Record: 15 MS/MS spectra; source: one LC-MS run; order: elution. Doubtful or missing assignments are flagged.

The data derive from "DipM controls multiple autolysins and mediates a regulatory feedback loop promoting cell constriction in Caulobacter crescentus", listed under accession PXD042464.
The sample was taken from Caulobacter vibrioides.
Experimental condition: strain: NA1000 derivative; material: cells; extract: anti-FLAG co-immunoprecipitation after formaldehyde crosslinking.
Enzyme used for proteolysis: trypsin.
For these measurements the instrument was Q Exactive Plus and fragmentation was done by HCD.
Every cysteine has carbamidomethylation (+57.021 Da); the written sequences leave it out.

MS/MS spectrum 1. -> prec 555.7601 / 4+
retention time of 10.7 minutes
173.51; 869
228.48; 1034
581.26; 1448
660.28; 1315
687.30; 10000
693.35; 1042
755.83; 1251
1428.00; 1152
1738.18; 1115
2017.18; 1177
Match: KLAMEHHPDRNGGCENAAGR (weak, 60%)
Fragment ions:
y13++: 687.30
y11++: 581.26
y18+++: 660.28
y14++: 755.83
b6-NH3+: 693.35

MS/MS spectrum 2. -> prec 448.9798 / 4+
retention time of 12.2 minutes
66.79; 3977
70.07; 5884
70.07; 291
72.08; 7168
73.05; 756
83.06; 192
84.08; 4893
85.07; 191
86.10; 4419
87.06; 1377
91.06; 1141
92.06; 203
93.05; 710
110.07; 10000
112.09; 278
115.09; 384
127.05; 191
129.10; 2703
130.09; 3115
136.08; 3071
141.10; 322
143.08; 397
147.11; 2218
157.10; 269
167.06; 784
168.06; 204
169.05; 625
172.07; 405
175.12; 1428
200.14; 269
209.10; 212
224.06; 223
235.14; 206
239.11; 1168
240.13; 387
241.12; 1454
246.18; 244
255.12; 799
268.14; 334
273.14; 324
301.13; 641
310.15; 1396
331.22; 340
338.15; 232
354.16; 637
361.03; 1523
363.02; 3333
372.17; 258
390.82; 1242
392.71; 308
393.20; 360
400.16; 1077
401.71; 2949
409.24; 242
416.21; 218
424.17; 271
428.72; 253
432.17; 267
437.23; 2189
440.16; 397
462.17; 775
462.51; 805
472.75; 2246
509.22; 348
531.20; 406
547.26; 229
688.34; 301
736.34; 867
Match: THAPASGNLAAPSSAERR (strong, 90%)
Molecular formula: C73H121N27O26; Theoretical neutral mass: 1791.8976 Da; Error: -4.2 ppm; Protein: Translation initiation factor IF-2 (infB, Q9AC25); Organism: Caulobacter vibrioides; Residues the ladder does not order: T1-H2, P4-N8, P12-E16
Fragment ions:
immonium H: 110.07
immonium P: 70.07
immonium L/I: 86.10
y7++: 401.71
y9++: 472.75
y8++: 437.23
y1+: 175.12
b3+: 310.15
immonium N: 87.06
b2+: 239.11
b8+: 736.34
int. APA: 240.13
y7-NH3++: 393.20
y2+: 331.22
y7+++: 268.14
y7-H2O++: 392.71
y6-NH3+: 688.34
immonium R-NH3: 112.09
y8-NH3++: 428.72
b6-H2O+: 547.26
b9-H2O++: 416.21

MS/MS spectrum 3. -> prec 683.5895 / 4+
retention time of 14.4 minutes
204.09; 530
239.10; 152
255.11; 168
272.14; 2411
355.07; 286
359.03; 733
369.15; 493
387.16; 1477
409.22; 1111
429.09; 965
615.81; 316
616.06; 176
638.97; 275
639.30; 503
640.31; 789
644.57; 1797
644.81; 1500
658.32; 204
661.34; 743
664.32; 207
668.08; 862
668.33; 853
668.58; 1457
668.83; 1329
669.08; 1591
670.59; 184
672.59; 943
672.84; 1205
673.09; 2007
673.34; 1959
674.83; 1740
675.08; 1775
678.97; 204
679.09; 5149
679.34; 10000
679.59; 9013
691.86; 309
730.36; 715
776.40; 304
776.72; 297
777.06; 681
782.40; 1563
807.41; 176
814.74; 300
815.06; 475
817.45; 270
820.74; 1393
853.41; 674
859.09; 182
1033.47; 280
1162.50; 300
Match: RDDRPSTTTYRPAPQGDRPFNQR (strong, 90%)
Molecular formula: C114H179N41O38; Theoretical neutral mass: 2730.3335 Da; Error: -1.7 ppm; Protein: Translation initiation factor IF-2 (infB, Q9AC25); Organism: Caulobacter vibrioides; Residues the ladder does not order: S6-R11, P12-D17, P19-R23
Fragment ions:
p-NH3++++: 679.34
p-NH3++++ iso1: 679.59
p-H2O++++: 679.09
b2+: 272.14
y22++++: 644.57
y20+++: 782.40
y22++++ iso1: 644.81
b3+: 387.16
y21+++: 820.74
y6++: 409.22
b5+: 640.31
y5+: 661.34
y19+++: 730.36
b17+++ iso1: 639.30
b3-H2O+: 369.15
y21++++: 615.81
y12++: 691.86
b17+++: 638.97
y22+++: 859.09
y21++++ iso1: 616.06
b2-NH3+: 255.11

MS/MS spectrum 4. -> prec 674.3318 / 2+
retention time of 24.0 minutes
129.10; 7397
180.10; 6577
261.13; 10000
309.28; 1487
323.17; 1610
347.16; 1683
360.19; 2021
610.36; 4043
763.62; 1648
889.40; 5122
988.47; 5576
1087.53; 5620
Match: LM[+15.9949]VVGDEAEAAAR (strong, 90%)
Molecular formula: C55H94N16O21S; Theoretical neutral mass: 1346.6500 Da; Error: -0.7 ppm; Protein: Porphyromonas-type peptidyl-arginine deiminase (CCNA_00211, A0A0H3C5E1); Organism: Caulobacter vibrioides; Residues the ladder does not order: L1-M2, G5-R13
Fragment ions:
b2+: 261.13
y11+: 1087.53
y10+: 988.47
y9+: 889.40
b3+: 360.19

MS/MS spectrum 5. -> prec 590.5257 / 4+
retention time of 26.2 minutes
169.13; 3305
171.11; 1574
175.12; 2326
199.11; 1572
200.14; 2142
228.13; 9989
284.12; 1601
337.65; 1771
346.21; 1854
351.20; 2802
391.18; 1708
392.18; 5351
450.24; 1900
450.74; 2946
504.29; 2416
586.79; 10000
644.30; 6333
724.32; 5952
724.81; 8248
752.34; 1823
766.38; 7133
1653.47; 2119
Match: LM[+15.9949]HTLQTACDTGDYELYRR (strong, 90%)
Molecular formula: C99H155N29O34S2; Theoretical neutral mass: 2358.0733 Da; Error: +0.2 ppm; Protein: Glutamate synthase [NADPH] large chain (gltB, A0A0H3CDU5); Organism: Caulobacter vibrioides; Residues the ladder does not order: L1-A8, T11-D13, Y14-R18
Fragment ions:
y9++: 586.79
y11++ iso1: 724.81
y10++: 644.30
y11++: 724.32
y1+: 175.12
y6++: 450.24

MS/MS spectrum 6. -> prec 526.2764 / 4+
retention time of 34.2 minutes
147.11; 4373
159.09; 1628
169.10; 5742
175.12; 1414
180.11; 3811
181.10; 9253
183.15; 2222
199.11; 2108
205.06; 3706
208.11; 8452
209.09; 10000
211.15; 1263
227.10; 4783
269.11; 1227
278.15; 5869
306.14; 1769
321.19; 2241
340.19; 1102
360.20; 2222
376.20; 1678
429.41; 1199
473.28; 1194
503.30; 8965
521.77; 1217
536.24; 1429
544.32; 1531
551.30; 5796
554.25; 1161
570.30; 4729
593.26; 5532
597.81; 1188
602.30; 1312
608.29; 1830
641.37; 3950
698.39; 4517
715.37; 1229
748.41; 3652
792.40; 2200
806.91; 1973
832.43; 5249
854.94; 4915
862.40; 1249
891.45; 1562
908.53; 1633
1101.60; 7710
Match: QPPAPEIMHPLVAKGEEMK (strong, 90%)
Molecular formula: C93H152N24O27S2; Theoretical neutral mass: 2101.0700 Da; Error: +3.1 ppm; Protein: Pyruvate, phosphate dikinase (CCNA_01538, A0A0H3C7L8); Organism: Caulobacter vibrioides; Residues the ladder does not order: Q1-A4, P5-H9, P10-L11, A13-K14
Fragment ions:
b2-NH3+: 209.09
b2-H2O+: 208.11
y10+: 1101.60
y2+: 278.15
y10++: 551.30
int. PA: 169.10
y5+: 593.26
y15++: 854.94
int. PE: 227.10
y15+++: 570.30
y1+: 147.11
int. PL-CO: 183.15
y7+: 792.40
int. PE-CO: 199.11
int. PEIMH: 608.29
b3-NH3+: 306.14
b4-H2O+: 376.20
y8+: 891.45
y4+: 536.24
b6-H2O+: 602.30
int. PL: 211.15
b7-H2O+: 715.37
int. MH: 269.11
p-H2O++++: 521.77
int. PEI: 340.19
Probably co-isolated: AGSATPSPPIGPALGQR/3 at m/z 526.29, with y1+ 175.12, y3+ 360.20, y5+ 544.32, y6+ 641.37, y7+ 698.39, y9+ 908.53

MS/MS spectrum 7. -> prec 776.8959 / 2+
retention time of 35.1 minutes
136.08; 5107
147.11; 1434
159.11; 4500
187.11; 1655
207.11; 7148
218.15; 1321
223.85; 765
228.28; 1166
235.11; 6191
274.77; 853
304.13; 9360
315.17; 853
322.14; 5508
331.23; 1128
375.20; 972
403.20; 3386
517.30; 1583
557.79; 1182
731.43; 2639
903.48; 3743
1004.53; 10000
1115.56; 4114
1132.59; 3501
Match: AYSVQTGDTLGEIAK (very strong, 99%)
Molecular formula: C67H109N17O25; Theoretical neutral mass: 1551.7781 Da; Error: -0.5 ppm; Protein: Cell division protein DipM (dipM, A0A0H3C9Q9); Organism: Caulobacter vibrioides; Residues the ladder does not order: A1-Y2, G7-D8, T9-L10, G11-E12
Fragment ions:
y10+: 1004.53
b3-H2O+: 304.13
a2+: 207.11
b2+: 235.11
b3+: 322.14
immonium Y: 136.08
int. SV-CO: 159.11
y11-NH3+: 1115.56
y9+: 903.48
y11+: 1132.59
b4-H2O+: 403.20
y7+: 731.43
int. SV: 187.11
y5+: 517.30
y1+: 147.11
y2+: 218.15
y3+: 331.23
int. SVQ: 315.17

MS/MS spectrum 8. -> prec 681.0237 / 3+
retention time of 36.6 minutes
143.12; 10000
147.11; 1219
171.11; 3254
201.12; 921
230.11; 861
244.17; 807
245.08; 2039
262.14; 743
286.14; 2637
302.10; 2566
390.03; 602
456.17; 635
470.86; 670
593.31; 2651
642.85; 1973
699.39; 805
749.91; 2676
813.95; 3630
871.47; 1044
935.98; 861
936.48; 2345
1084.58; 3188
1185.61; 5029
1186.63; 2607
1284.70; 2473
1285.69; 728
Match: GIDEGATLVTGGVGRPEGLDK (very strong, 99%)
Molecular formula: C86H145N25O32; Theoretical neutral mass: 2040.0487 Da; Error: +0.3 ppm; Protein: Aldehyde dehydrogenase (CCNA_00424, A0A0H3C6U9); Organism: Caulobacter vibrioides; Residues the ladder does not order: G1-I2, G5-A6, G11-V13, G14-L19
Fragment ions:
a2+: 143.12
y12+: 1185.61
y17++: 813.95
b2+: 171.11
y11+: 1084.58
y15++: 749.91
y12++: 593.31
b3+: 286.14
int. DEG: 302.10
y13+: 1284.70
int. DE: 245.08
y13++: 642.85
y1+: 147.11
y8+: 871.47
int. VT: 201.12
int. GAT: 230.11
y19++: 935.98
y14++: 699.39
y2+: 262.14

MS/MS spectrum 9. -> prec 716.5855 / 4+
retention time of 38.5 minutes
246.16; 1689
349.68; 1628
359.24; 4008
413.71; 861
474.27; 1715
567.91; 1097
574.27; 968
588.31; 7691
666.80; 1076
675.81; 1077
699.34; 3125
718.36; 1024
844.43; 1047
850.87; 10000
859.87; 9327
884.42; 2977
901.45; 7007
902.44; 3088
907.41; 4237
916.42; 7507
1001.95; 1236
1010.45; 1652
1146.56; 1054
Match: EAWADHHLGDRDSLDLMGQQNDLAR (strong, 90%)
Molecular formula: C119H183N39O42S; Theoretical neutral mass: 2862.3104 Da; Error: +0.9 ppm; Protein: beta-glucosidase (CCNA_03149, A0A0H3CBJ4); Organism: Caulobacter vibrioides; Residues the ladder does not order: E1-D15, A24-R25
Fragment ions:
b15-H2O++: 850.87
b15++: 859.87
y5+: 588.31
b16++: 916.42
y8+: 901.45
b16-H2O++: 907.41
y3+: 359.24
y6-NH3+: 699.34
y8-NH3+: 884.42
y4+: 474.27
y2+: 246.16
b18++: 1010.45
y6-H2O++: 349.68
b18-NH3++: 1001.95
y7+: 844.43
y7-H2O++: 413.71

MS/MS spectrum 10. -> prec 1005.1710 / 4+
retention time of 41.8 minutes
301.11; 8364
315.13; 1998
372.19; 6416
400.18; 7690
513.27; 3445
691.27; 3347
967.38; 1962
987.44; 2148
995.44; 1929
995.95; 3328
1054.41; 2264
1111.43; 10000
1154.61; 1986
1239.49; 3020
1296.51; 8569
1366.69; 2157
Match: GENVINSQFEEDRAAEAEAAQDM[+15.9949]AEGGAGSFEGDHYEA (strong, 90%)
Molecular formula: C165H241N47O69S; Theoretical neutral mass: 4016.6515 Da; Error: +0.8 ppm; Protein: Large ribosomal subunit protein bL9 (rplI, B8GVN4); Organism: Caulobacter vibrioides; Residues the ladder does not order: G1-N3, N6-E18, A19-E25, G27-A28, F31-E32, G33-A38
Fragment ions:
y10+: 1111.43
y13+: 1296.51
b3+: 301.11
b4+: 400.18
a4+: 372.19
b5+: 513.27
y6+: 691.27
b18++ iso1: 995.95
y12+: 1239.49
y9+: 1054.41
int. AQD: 315.13
y8+: 967.38
b18++: 995.44

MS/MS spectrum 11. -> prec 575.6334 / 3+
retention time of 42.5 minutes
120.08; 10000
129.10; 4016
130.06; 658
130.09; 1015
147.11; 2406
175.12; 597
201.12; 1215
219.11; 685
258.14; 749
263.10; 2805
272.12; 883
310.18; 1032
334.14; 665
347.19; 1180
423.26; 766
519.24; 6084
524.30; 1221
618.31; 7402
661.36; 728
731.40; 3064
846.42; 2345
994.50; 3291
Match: FKQVSAAFDIVGDAEK (strong, 90%)
Molecular formula: C78H121N19O25; Theoretical neutral mass: 1723.8781 Da; Error: +0.2 ppm; Protein: DnaJ-class molecular chaperone (CCNA_02860, A0A0H3CBN0); Organism: Caulobacter vibrioides; Residues the ladder does not order: F1-A6, A7-F8, G12-D13, A14-E15
Fragment ions:
immonium F: 120.08
y6+: 618.31
y5+: 519.24
y1-H2O+: 129.10
b9+: 994.50
y7+: 731.40
int. FD: 263.10
y1+: 147.11
y8+: 846.42
y3+: 347.19
y1-NH3+: 130.09
int. VGD: 272.12
y2-H2O+: 258.14
b6+: 661.36
int. AF: 219.11
int. AFD: 334.14

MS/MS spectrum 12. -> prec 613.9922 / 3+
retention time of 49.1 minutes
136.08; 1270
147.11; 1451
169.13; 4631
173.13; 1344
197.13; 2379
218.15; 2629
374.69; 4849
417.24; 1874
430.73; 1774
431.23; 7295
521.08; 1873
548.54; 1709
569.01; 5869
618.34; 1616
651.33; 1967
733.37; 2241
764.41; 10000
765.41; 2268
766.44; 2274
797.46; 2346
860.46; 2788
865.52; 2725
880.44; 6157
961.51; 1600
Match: GGQTHIGLPVFDTVAEAK (strong, 90%)
Molecular formula: C82H130N22O26; Theoretical neutral mass: 1838.9527 Da; Error: +1.1 ppm; Protein: Succinate--CoA ligase [ADP-forming] subunit alpha (sucD, A0A0H3C3C4); Organism: Caulobacter vibrioides; Residues the ladder does not order: G1-G7, T13-E16
Fragment ions:
b8+: 764.41
b9++: 431.23
y8+: 880.44
int. PV-CO: 169.13
y2+: 218.15
int. PV: 197.13
y7+: 733.37
b7+: 651.33
y6+: 618.34
y9-H2O+: 961.51
y1+: 147.11

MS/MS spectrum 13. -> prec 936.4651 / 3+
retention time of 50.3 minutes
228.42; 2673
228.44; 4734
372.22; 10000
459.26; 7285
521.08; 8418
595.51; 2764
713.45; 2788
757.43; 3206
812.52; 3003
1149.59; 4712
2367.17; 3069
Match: KLGTLSIVDGDDSNGWTQYNLASPQK (weak, 60%)
Fragment ions:
y3+: 372.22
y4+: 459.26
y10+: 1149.59
y7+: 757.43
b8+: 812.52
b7+: 713.45

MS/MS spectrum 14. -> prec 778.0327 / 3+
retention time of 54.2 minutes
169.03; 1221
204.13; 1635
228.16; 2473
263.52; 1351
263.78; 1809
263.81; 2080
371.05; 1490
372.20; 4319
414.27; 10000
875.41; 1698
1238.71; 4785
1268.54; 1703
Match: RSQPYENYNDFEFDIPLGK (weak, 60%)
Fragment ions:
y4+: 414.27
b3+: 372.20
b7+: 875.41
y2+: 204.13

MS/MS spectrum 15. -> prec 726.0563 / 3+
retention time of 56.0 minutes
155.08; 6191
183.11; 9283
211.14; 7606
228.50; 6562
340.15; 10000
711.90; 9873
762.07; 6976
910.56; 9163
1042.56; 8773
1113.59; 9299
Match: [-17.0265]-QVEVDSLPIVAGQSAPDIAKR (weak, 60%)
Fragment ions:
b3+: 340.15
y14++: 711.90
y11+: 1113.59
a2+: 183.11
y10+: 1042.56
int. LP: 211.14